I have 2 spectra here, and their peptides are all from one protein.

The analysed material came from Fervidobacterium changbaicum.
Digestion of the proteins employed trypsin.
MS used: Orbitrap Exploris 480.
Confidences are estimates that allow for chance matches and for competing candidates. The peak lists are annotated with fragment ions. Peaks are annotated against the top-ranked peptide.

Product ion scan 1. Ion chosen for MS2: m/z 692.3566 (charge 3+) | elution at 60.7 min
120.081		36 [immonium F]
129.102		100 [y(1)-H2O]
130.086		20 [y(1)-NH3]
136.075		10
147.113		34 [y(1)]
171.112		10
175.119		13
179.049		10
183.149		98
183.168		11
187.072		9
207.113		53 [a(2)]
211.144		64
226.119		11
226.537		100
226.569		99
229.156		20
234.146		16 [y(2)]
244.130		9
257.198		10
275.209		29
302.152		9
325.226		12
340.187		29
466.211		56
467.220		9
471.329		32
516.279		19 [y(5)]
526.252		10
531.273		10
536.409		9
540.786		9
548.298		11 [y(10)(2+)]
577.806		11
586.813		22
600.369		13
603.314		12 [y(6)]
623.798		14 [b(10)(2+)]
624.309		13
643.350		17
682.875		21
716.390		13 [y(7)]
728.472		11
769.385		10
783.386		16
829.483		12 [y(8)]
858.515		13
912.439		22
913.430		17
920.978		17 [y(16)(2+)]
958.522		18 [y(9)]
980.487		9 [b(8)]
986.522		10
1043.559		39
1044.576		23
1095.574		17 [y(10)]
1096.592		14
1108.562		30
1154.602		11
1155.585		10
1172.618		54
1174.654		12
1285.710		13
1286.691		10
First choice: SFDKQQFVHELISPNASK
How sure: near certain

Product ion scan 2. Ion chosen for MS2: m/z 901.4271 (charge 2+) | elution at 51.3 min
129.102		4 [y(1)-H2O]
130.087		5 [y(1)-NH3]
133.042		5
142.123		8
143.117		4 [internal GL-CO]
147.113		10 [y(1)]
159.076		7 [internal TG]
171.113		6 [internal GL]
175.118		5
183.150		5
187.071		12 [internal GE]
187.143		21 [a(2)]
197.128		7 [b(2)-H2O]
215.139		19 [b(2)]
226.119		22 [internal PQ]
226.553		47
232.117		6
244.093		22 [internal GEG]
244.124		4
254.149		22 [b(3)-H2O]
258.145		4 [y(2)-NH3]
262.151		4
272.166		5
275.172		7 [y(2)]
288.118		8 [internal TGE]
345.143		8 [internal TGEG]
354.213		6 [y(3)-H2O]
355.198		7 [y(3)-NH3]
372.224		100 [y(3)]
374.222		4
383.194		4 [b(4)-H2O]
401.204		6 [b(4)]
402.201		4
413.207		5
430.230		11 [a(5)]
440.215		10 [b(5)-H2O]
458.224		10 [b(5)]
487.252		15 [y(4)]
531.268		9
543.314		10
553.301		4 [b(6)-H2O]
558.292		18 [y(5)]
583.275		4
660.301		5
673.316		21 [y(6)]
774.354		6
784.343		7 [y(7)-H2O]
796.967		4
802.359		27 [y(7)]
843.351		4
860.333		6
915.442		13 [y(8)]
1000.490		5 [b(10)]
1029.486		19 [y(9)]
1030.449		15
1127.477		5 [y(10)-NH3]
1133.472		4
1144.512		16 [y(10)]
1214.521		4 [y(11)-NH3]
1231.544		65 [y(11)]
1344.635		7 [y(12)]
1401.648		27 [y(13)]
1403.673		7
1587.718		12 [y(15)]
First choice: LTGEGLSDNIEDADPQK
How sure: near certain

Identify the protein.
Probable 2,3-bisphosphoglycerate-independent phosphoglycerate mutase (apgM, A0ABX5QQ66).

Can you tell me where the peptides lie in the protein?
SFDKQQFVHELISPNASK (2-19), LTGEGLSDNIEDADPQK (167-183).

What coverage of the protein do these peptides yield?
covered=35; length=403 residues; coverage=9%